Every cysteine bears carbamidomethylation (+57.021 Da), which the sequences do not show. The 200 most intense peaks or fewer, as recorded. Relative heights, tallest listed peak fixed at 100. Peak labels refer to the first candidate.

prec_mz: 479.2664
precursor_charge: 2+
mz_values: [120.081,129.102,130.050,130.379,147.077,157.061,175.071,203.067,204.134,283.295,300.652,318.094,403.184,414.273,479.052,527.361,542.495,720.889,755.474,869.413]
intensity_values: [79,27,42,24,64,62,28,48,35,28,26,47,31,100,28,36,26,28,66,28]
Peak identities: 204.134 y2 +GK, 414.273 y4 +PL, 527.361 y5 +L, 755.474 y7 +DI, 203.067 b2 +SD, 318.094 b3 +D, 129.102 y1-H2O, 175.071 a2
Best candidate: SDDILPLGK, 99%
Modifications: none
Chemical formula: C42H72N10O15
Monoisotopic mass: 956.5179 Da
Precursor mass error: +0.4 ppm
Cleavages seen: 5 of 8
Species: Homo sapiens
Measured neutral mass: 956.518 Da
Peptide ends: one end was not made by the enzyme
Order not fixed by the main ion series: S1-D2, P6-L7, G8-K9

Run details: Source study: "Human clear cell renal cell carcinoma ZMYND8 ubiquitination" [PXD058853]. The sample was taken from Homo sapiens. Sample conditions: strain: HEK293T; material: cell lysate immunoprecipitate; genotype: overexpression of tagged ZMYND8, ubiquitin and SPOP. The peptides result from digestion with trypsin. MS instrument: LTQ Orbitrap Elite. Fragments with a clear isotope pattern were recalculated as singly charged ions.